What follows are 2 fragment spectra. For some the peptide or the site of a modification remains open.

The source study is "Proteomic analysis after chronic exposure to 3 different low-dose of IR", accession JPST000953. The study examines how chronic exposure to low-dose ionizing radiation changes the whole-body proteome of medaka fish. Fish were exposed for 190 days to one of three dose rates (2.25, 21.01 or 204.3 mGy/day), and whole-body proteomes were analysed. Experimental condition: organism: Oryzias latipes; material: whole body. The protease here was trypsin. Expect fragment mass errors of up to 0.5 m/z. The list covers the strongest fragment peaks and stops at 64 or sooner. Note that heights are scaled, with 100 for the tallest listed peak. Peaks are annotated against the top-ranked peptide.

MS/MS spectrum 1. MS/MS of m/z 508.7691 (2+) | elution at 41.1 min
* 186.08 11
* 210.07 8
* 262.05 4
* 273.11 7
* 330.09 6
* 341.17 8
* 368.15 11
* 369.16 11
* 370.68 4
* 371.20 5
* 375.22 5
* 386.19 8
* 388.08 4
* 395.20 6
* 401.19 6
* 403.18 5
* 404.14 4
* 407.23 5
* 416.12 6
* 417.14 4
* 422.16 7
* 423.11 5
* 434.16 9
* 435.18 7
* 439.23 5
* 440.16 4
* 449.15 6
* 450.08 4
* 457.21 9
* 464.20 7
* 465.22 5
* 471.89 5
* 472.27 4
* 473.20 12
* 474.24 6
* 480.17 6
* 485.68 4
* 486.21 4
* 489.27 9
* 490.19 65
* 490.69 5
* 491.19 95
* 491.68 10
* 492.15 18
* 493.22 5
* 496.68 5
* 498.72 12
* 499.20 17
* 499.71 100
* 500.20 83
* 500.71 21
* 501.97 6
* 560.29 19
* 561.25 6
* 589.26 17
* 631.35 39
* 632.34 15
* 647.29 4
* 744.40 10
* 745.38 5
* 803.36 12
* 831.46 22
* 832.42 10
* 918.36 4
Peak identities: 262.05: y2+ +DK, 375.22: y3+ +L, 489.27: y4+ +N, 560.29: y5+ +A, 631.35: y6+ +A, 744.40: y7+ +L, 831.46: y8+ +S, 473.20: y9++ +N, 186.08: b2+ +AN, 273.11: b3+ +S, 386.19: b4+ +L, 457.21: b5+ +A, 472.27: y4-NH3+, 368.15: b4-H2O+, 369.16: b4-NH3+, 439.23: b5-H2O+, 499.71: p-H2O++, 561.25: y5+ isotope, 632.34: y6+ isotope, 745.38: y7+ isotope, 832.42: y8+ isotope
Peptide candidates:
  ANSLAANLDK [99%]
Explained intensity: 38% | Order not fixed by the main ion series: D9-K10

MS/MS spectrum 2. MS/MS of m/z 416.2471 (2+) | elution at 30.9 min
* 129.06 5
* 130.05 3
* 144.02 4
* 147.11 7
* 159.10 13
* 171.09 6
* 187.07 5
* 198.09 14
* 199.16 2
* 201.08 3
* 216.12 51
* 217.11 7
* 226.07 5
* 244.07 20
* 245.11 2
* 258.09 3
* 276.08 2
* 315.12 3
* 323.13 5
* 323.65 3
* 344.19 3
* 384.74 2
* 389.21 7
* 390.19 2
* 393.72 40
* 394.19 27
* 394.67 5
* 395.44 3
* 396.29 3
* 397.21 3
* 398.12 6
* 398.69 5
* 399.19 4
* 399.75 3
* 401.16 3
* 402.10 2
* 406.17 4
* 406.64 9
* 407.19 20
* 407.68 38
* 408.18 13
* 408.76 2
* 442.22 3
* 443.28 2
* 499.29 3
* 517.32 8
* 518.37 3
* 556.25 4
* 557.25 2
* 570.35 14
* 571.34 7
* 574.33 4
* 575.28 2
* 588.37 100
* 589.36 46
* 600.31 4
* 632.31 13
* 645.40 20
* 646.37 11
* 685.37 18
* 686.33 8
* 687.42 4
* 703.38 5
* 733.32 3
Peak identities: 147.11: y1+ +K, 389.21: y3+ +EI, 517.32: y4+ +K, 588.37: y5+ +A, 703.38: y6+ +D, 244.07: b2+ +KD, 315.12: b3+ +A, 443.28: b4+ +K, 685.37: b6+ +EI, 129.06: y1-H2O+, 499.29: y4-H2O+, 570.35: y5-H2O+, 226.07: b2-H2O+, 216.12: a2+, 407.19: p-H2O++, 390.19: y3+ isotope, 518.37: y4+ isotope, 589.36: y5+ isotope
Peptide candidates:
  KDAKEIK [50%]
  DKAKELK [15%]
  ADKLKEK [5%]
Another sequence also explains some of the peaks.